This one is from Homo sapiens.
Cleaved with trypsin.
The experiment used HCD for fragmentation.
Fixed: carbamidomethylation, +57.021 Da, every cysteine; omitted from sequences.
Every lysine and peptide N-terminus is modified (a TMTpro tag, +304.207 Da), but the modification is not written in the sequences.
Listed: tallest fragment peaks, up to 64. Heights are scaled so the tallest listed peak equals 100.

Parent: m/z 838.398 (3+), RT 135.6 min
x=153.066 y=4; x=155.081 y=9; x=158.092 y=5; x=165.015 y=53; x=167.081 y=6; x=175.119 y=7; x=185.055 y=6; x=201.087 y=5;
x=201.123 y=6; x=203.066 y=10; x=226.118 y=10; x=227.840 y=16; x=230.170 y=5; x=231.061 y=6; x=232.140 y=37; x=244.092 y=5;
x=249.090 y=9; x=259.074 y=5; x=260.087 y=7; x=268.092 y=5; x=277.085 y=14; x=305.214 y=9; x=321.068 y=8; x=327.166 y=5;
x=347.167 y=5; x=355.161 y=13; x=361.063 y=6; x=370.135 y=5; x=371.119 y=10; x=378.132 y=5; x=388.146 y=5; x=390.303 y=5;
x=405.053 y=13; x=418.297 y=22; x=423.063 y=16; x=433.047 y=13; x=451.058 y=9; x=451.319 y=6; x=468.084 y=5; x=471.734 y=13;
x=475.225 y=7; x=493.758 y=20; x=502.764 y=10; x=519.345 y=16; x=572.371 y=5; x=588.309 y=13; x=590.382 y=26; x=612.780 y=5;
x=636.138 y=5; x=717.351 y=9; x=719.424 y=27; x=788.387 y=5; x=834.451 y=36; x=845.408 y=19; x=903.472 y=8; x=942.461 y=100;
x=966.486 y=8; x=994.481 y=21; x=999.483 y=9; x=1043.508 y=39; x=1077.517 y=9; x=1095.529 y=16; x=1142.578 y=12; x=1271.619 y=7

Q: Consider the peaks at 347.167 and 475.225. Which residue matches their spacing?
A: The gap amounts to 128.058; the matching residue is glutamine (Q) at residue mass 128.059.

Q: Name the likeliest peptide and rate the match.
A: ITAEDCTM(ox)EVTPGAEIQDGR, probability 0.99

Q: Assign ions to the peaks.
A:
- y9, 942.46
- y10, 1043.51
- y2, 232.14
- b5, 834.45
- b4, 719.42
- b3, 590.38
- b1, 418.30
- b6, 994.48
- y8, 845.41
- b2, 519.35
- b7, 1095.53
- internal M(ox)E, 277.09
- internal PGAE, 355.16
- y9^2, 471.73
- y5, 588.31
- y11, 1142.58
- internal PGA, 226.12
- y6, 717.35
- whole tag, 305.21
- b7-18, 1077.52
- internal PG, 155.08
- internal TM(ox), 249.09
- a6, 966.49
- y4, 475.23
- y12, 1271.62
- y1, 175.12
- internal VT, 201.12
- a1, 390.30
- y3, 347.17
- y7, 788.39
- y1-17, 158.09
- internal TM(ox)E, 378.13
- internal M(ox)E-18, 259.07
- internal QD, 244.09
- internal TPGA, 327.17
- b3-18, 572.37
- internal AE, 201.09